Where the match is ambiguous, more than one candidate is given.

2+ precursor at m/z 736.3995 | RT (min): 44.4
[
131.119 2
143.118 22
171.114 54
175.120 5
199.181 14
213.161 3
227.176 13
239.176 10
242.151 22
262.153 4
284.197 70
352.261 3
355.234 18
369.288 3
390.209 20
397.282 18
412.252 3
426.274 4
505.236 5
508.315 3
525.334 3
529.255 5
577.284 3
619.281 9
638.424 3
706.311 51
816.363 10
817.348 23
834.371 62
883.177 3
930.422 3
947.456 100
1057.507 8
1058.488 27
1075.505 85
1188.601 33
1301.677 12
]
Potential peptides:
  AVLLQLQSNDQSR [firm, 99%]
Mods: none
Molecular formula: C61H106N20O22
Calculated monoisotopic mass: 1470.7791 Da
Mass error: +3.7 ppm
Intensity explained: 96%
Measured neutral mass: 1470.784 Da
Residues the ladder does not order: A1-V2
Annotated peaks: a2 at 143.118 | b2 at 171.114 | y1 at 175.120 | int LL-CO at 199.181 | int VL at 213.161 | int LL at 227.176 | int LQ at 242.151 | y2 at 262.153 | b3 at 284.197 | int LLQ at 355.234 | a4 at 369.288 | y3 at 390.209 | b4 at 397.282 | y4 at 505.236 | b5-NH3 at 508.315 | b5 at 525.334 | y9-H2O²⁺ at 529.255 | y5 at 619.281 | b6 at 638.424 | y6 at 706.311 | y7-H2O at 816.363 | y7-NH3 at 817.348 | y7 at 834.371 | y8-NH3 at 930.422 | y8 at 947.456 | y9-H2O at 1057.507 | y9-NH3 at 1058.488 | y9 at 1075.505 | y10 at 1188.601 | y11 at 1301.677

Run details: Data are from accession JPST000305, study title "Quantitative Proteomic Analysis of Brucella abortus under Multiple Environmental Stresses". The biological source of the sample is Brucella abortus. Sample details: strain: 104-M; material: cells. Digest: trypsin. Spectra from Q Exactive.